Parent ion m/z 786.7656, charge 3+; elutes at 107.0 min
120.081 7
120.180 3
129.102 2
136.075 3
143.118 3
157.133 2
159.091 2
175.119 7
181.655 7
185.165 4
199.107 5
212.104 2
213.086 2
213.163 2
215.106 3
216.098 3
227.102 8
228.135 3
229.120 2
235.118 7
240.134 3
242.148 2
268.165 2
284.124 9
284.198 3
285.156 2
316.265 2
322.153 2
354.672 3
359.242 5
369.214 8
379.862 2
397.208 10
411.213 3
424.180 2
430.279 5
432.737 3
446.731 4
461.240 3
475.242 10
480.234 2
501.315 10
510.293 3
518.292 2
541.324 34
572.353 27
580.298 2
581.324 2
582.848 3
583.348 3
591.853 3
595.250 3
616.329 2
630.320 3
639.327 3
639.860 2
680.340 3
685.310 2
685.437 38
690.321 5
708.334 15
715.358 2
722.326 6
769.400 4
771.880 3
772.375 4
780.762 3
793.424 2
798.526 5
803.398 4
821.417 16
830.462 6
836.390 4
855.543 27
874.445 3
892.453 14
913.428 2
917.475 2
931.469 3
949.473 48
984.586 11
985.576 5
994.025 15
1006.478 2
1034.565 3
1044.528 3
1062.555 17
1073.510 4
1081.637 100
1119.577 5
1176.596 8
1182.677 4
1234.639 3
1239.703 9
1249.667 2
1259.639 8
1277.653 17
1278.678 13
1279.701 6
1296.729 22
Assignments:
m/z 175.119: y1
m/z 359.242: y3
m/z 430.279: y4
m/z 501.315: y5
m/z 572.353: y6
m/z 685.437: y7
m/z 798.526: y8
m/z 855.543: y9
m/z 984.586: y10
m/z 1081.637: y11
m/z 541.324: y11++
m/z 1182.677: y12
m/z 591.853: y12++
m/z 1239.703: y13
m/z 1296.729: y14
m/z 235.118: b2
m/z 322.153: b3
m/z 595.250: b6
m/z 708.334: b7
m/z 354.672: b7++
m/z 821.417: b8
m/z 411.213: b8++
m/z 892.453: b9
m/z 446.731: b9++
m/z 949.473: b10
m/z 475.242: b10++
m/z 1062.555: b11
m/z 1119.577: b12
m/z 1176.596: b13
m/z 1277.653: b14
m/z 639.327: b14++
m/z 582.848: y12-H2O++
m/z 1279.701: y14-NH3
m/z 639.860: y14-H2O++
m/z 690.321: b7-H2O
m/z 803.398: b8-H2O
m/z 874.445: b9-H2O
m/z 931.469: b10-H2O
m/z 1259.639: b14-H2O
m/z 630.320: b14-H2O++
m/z 771.880: b17-H2O++
m/z 680.340: a7
m/z 793.424: a8
m/z 1034.565: a11
m/z 780.762: precursor-H2O+++
m/z 199.107: internal TP
m/z 216.098: internal GGT
m/z 227.102: internal PE
m/z 228.135: internal GIG
m/z 229.120: internal DL
m/z 242.148: internal LAG
m/z 284.124: internal PEG
m/z 284.198: internal GII
m/z 285.156: internal GIGG
m/z 397.208: internal PEGI
m/z 510.293: internal PEGII
m/z 583.348: y12-H2O++ M+1
m/z 772.375: b17-H2O++ M+1
Assignment: PHSGTDLLAGIGGTPEGIIAAAAIR (very strong, 98%)
Modifications: none
Formula: C103H172N30O33
Intensity explained: 79%
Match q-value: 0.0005
Source protein: Fructose-1,6-bisphosphatase class 2 (glpX, P9WN21)
Protein positions: 227-251
Order not shown by the fragments: P1-H2, G4-D6, A23-I24

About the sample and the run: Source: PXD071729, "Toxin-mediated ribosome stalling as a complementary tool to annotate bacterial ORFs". Organism: Mycobacterium tuberculosis H37Rv. Proteins were proteolysed with trypsin. Source instrument: Orbitrap Eclipse.